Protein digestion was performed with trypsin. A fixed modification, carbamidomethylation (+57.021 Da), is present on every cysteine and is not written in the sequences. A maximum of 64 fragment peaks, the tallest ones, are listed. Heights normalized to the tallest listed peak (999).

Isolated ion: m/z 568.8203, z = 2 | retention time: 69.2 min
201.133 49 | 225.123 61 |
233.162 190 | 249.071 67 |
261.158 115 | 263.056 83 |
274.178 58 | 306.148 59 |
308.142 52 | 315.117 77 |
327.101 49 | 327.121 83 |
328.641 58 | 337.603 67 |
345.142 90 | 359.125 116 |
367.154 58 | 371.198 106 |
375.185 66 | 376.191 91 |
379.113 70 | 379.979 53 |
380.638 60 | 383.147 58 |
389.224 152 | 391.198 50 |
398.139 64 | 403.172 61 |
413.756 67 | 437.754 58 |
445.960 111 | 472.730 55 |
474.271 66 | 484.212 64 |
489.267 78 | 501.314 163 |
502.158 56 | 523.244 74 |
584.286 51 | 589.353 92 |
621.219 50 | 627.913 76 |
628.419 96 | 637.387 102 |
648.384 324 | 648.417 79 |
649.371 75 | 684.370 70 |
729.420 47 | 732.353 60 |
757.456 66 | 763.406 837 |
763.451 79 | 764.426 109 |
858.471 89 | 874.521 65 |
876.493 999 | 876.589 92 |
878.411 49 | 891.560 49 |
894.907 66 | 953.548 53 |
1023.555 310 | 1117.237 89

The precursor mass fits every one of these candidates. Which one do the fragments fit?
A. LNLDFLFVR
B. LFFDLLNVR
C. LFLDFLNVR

C, which is LFLDFLNVR. A count of matched b and y ions gives 1 for A, 5 for B and 7 for C.

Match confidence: high, 99%
Annotated peaks:
233.162	a(2)
261.158	b(2)
371.198	y(3)-17
474.271	internal FLNV
489.267	b(4)
501.314	y(4)
648.384	y(5)
763.406	y(6)
858.471	y(7)-18
876.493	y(7)
1023.555	y(8)